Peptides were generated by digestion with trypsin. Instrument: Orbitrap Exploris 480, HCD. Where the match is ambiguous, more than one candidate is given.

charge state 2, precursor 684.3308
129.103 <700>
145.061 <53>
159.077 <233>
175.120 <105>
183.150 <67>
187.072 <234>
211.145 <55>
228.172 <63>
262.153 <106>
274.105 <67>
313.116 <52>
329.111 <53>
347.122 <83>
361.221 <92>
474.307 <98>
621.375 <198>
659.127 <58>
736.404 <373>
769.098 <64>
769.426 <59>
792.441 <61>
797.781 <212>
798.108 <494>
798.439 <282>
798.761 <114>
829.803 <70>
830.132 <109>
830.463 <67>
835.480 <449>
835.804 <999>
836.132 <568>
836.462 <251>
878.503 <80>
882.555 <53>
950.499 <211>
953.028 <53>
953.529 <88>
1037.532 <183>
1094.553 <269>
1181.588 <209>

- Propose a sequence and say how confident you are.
  1. DASGSDVDFLVSR [very strong, 99%]

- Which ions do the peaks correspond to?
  [(175.120, "y1"), (262.153, "y2"), (361.221, "y3"), (474.307, "y4"), (621.375, "y5"), (736.404, "y6"), (950.499, "y8"), (1037.532, "y9"), (1094.553, "y10"), (1181.588, "y11"), (187.072, "b2"), (274.105, "b3"), (313.116, "b4-H2O"), (159.077, "a2"), (347.122, "int(SGSD)")]

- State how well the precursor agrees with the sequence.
  That is an error of +7.7 ppm, since the calculated m/z is 684.3255.

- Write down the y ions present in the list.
  y1, y2, y3, y4, y5, y6, y8, y9, y10 and y11.

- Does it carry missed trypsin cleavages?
  No missed cleavages.